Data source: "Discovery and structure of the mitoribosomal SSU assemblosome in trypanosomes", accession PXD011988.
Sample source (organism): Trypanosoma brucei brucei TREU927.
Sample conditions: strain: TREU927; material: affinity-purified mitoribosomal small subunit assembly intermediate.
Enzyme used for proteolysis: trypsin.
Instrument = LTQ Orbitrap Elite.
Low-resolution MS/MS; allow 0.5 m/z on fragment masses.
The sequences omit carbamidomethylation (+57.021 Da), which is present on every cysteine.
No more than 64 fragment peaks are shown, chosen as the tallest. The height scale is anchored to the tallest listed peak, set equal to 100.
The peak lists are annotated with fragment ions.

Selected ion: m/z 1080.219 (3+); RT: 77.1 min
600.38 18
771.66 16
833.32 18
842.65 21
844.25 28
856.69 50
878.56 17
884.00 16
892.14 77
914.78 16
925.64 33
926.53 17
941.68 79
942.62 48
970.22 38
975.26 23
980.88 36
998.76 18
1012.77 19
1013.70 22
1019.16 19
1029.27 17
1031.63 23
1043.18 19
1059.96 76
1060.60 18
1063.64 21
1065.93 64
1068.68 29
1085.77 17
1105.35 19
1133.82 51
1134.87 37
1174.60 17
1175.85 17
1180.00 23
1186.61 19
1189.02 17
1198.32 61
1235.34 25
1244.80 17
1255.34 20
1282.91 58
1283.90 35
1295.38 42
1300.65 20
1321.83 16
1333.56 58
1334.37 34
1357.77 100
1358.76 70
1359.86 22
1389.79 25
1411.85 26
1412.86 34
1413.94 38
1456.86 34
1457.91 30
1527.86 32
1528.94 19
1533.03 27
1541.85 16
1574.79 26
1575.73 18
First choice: no peptide assigned